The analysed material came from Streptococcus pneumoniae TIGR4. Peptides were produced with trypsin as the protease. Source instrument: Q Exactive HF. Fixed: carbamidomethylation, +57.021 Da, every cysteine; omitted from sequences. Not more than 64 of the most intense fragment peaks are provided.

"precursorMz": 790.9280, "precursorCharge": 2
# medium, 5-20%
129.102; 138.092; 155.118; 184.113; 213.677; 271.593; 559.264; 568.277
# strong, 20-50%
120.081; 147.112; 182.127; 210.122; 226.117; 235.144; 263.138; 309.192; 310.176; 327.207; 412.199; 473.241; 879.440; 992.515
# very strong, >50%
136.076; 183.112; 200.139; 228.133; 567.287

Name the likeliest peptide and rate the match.
* QVVYVISPQWFSK, 0.99

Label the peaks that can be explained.
120.081 = imm(F), 129.102 = y1-H2O, 136.076 = imm(Y), 147.112 = y1, 200.139 = a2, 210.122 = b2-H2O, 226.117 = internal PQ, 228.133 = b2, 235.144 = internal VY-CO, 263.138 = internal VY, 309.192 = b3-H2O, 310.176 = b3-NH3, 327.207 = b3, 412.199 = internal PQW, 473.241 = b4-NH3, 559.264 = internal PQWF, 567.287 = y4, 879.440 = y7, 992.515 = y8

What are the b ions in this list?
b2 and b3.

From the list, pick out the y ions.
y1, y4, y7 and y8.